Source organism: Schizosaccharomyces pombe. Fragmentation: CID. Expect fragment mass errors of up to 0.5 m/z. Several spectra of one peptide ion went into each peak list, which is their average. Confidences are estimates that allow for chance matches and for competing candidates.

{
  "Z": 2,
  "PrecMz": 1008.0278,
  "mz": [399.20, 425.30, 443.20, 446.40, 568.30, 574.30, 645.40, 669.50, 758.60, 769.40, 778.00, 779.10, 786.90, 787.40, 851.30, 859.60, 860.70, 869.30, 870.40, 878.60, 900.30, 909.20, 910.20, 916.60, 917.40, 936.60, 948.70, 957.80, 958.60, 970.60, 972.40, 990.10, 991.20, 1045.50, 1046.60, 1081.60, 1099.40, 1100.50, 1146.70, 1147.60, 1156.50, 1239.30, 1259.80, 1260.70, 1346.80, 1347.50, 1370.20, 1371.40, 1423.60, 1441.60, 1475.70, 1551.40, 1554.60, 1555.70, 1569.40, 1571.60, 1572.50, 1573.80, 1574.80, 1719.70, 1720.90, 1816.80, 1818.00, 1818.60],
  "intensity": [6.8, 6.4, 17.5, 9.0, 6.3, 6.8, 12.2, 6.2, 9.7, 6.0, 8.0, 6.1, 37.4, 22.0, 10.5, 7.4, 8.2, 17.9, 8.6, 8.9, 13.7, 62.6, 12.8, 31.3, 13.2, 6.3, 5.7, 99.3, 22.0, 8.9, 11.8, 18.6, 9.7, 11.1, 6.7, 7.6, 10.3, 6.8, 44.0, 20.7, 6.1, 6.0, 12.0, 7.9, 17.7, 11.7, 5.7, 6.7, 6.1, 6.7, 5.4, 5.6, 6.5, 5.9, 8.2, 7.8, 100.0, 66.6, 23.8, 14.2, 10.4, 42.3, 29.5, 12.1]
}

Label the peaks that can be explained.
425.30 b4-H2O+, 443.20 b4+, 446.40 y3+, 574.30 y4+, 645.40 y5+, 669.50 b6+, 758.60 y6+, 778.00 y14-H2O++, 786.90 y14++, 851.30 b8-H2O+, 859.60 y7+, 860.70 y15++, 869.30 b8+, 870.40 b8+ M+1, 909.20 y16++, 916.60 y8+, 917.40 y8+ M+1, 948.70 y17-H2O++, 957.80 y17++, 970.60 b9+, 1045.50 y9+, 1046.60 y9+ M+1, 1081.60 b10-H2O+, 1099.40 b10+, 1100.50 b10+ M+1, 1146.70 y10+, 1147.60 y10+ M+1, 1156.50 b11+, 1259.80 y11+, 1260.70 y11+ M+1, 1346.80 y12+, 1423.60 b14-H2O+, 1441.60 b14+, 1475.70 y13+, 1572.50 y14+, 1719.70 y15+, 1816.80 y16+, 1818.00 y16+ M+1

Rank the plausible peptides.
TPPFPESITEGTLAQWLK [0.99]

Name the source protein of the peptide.
Probable dihydrolipoyllysine-residue succinyltransferase component of 2-oxoglutarate dehydrogenase complex, mitochondrial (kgd2, O94681), residues 47 to 64.

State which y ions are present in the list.
y3, y4, y5, y6, y7, y8, y9, y10, y11, y12, y13, y14, y15, y16 and y17.